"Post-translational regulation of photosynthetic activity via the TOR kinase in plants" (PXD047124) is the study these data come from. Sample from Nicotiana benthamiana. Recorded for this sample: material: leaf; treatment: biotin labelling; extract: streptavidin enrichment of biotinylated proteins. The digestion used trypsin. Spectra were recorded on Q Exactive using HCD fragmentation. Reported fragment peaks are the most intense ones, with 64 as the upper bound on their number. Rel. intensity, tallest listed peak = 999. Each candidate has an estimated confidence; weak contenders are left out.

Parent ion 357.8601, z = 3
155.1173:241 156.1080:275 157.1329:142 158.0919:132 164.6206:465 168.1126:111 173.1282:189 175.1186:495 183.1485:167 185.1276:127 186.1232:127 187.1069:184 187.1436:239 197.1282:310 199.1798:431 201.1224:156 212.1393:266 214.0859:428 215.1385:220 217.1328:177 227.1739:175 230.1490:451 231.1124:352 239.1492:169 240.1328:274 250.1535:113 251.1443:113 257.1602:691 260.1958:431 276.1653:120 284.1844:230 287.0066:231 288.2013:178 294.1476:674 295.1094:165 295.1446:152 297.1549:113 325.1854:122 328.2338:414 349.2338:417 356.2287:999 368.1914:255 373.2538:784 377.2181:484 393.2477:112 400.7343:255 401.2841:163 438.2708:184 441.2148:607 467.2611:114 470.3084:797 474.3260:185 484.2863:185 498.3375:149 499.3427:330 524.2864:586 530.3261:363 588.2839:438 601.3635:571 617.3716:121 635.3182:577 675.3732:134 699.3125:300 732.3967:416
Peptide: KGAVQFFM[Oxidation]K [0.99]
Modifications: oxidation on M8; Molecular formula: C50H78N12O12S; Error: +0.2 ppm; Share of listed intensity explained: 34%; Backbone bonds with an ion: 6 of 8; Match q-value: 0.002; Precursor neutral mass: 1070.558 Da
Annotation: 294.15 (y2), 441.21 (y3), 588.28 (y4), 186.12 (b2), 257.16 (b3), 356.23 (b4), 484.29 (b5), 230.15 (y2-CH4SO), 377.22 (y3-CH4SO), 524.29 (y4-CH4SO), 699.31 (y5-NH3), 168.11 (b2-H2O), 239.15 (b3-H2O), 240.13 (b3-NH3), 467.26 (b5-NH3), 328.23 (a4)